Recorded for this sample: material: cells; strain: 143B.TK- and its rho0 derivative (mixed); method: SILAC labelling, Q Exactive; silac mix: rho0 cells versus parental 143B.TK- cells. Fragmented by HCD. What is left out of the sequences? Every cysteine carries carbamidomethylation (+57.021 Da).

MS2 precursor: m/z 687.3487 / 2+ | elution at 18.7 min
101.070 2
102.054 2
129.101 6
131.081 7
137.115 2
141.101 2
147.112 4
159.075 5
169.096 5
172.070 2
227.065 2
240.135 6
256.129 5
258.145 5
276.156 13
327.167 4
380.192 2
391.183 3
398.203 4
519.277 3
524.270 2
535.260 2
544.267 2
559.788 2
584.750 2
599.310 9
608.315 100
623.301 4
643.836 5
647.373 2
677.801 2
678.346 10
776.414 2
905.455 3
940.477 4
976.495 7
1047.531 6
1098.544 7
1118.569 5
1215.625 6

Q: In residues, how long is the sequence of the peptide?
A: Number of residues: 13.

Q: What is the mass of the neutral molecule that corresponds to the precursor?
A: Taking the proton mass 1.00728 off the m/z and then multiplying by 2 gives 1372.683 Da.

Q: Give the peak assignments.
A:
- y1, 147.112
- y2, 276.156
- y3, 391.183
- y4, 519.277
- y5, 647.373
- y6, 776.414
- y7, 905.455
- y8, 976.495
- y9, 1047.531
- y9²⁺, 524.270
- y10, 1118.569
- y10²⁺, 559.788
- y11, 1215.625
- y11²⁺, 608.315
- y12²⁺, 643.836
- b2, 159.075
- b3, 256.129
- b4, 327.167
- b5, 398.203
- b11, 1098.544
- y1-H2O, 129.101
- y2-H2O, 258.145
- y11-H2O²⁺, 599.310
- b5-H2O, 380.192
- a2, 131.081
- precursor-H2O²⁺, 678.346
- AP-CO internal, 141.101
- AP internal, 169.096
- APA internal, 240.135
- imm(E), 102.054

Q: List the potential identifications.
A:
1. SAPAAAEEKKDEK (prob. 0.99)